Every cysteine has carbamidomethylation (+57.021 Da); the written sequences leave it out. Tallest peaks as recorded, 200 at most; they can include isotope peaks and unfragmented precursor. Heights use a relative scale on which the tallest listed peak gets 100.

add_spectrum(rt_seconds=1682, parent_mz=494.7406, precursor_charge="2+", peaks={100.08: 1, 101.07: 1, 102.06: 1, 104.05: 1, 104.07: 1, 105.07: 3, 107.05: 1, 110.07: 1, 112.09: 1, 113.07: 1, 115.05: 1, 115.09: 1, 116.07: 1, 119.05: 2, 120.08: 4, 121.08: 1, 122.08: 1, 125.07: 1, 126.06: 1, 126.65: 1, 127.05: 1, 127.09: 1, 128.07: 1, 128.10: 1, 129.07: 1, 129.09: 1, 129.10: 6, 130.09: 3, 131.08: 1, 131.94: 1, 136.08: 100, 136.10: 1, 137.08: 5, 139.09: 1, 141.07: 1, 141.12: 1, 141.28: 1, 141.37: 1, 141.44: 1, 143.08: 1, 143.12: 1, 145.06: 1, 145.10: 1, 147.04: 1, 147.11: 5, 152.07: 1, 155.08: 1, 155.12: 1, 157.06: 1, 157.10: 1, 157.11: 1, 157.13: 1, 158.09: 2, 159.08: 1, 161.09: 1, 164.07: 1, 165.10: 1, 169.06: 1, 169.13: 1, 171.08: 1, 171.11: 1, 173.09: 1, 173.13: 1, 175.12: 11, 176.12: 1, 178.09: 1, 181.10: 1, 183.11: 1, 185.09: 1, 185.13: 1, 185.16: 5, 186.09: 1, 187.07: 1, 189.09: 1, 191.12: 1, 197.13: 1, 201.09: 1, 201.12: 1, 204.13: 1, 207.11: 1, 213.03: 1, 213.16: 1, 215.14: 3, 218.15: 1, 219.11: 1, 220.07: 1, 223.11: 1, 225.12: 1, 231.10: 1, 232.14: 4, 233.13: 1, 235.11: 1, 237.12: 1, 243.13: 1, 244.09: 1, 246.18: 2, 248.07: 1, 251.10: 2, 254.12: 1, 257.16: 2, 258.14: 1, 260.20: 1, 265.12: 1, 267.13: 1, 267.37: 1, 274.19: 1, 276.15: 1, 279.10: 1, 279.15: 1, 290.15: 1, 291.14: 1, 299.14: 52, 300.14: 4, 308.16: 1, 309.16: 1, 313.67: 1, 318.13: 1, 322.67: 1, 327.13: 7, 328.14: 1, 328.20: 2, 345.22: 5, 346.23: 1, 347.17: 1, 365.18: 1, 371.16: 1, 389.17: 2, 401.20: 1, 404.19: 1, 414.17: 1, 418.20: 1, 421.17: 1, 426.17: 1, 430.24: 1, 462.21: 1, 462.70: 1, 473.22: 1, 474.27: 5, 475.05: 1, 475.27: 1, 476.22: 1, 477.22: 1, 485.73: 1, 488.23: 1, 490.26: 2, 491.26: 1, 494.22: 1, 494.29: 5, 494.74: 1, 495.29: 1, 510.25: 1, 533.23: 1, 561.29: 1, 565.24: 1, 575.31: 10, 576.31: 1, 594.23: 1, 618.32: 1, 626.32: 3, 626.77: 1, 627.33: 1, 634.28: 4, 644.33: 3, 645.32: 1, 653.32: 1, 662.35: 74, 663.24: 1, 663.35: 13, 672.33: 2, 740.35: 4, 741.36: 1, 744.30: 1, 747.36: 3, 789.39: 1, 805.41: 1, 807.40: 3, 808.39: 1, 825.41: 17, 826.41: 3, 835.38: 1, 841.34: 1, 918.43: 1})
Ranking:
1. YYSTEAVR 99%
Mods: none; Theoretical neutral mass: 987.4662 Da; Intensity explained: 72%; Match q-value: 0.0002; Protein match: 2,4-dienoyl-CoA reductase [(3E)-enoyl-CoA-producing] (AXG93_517s1190, A0A176VKY1); Protein positions: 266-273; Measured neutral mass: 987.467 Da; Residues the ladder does not order: none
Ion assignments: imm(E) = 102.06 | imm(R-17) = 112.09 | imm(Y) = 136.08 | imm(Y) 13C = 137.08 | internal AV-28 = 143.12 | y1-18 = 157.11 | y1-17 = 158.09 | internal ST-28 = 161.09 | internal ST-18 = 171.08 | internal AV = 171.11 | internal EA-28 = 173.09 | y1 = 175.12 | y1 13C = 176.12 | internal ST = 189.09 | internal EA = 201.09 | internal YS-28 = 223.11 | internal TE = 231.10 | internal YS = 251.10 | y2-17 = 257.16 | y2 = 274.19 | y5-18^2 = 279.15 | a2 = 299.14 | a2 13C = 300.14 | internal STE = 318.13 | y6-18^2 = 322.67 | b2 = 327.13 | b2 13C = 328.14 | y3-17 = 328.20 | y3 = 345.22 | y3 13C = 346.23 | internal STEA = 389.17 | internal TEAV = 401.20 | b3 = 414.17 | y4 = 474.27 | y4 13C = 475.27 | parent-18^2 = 485.73 | parent^2 = 494.74 | y5 = 575.31 | y5 13C = 576.31 | y6-18 = 644.33 | y6-17 = 645.32 | y6 = 662.35 | y6 13C = 663.35 | y7-18 = 807.40 | y7-17 = 808.39 | y7 = 825.41 | y7 13C = 826.41

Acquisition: The biological source of the sample is Marchantia polymorpha. Proteins were proteolysed with trypsin. Fragmentation: HCD; instrument: Q Exactive Plus.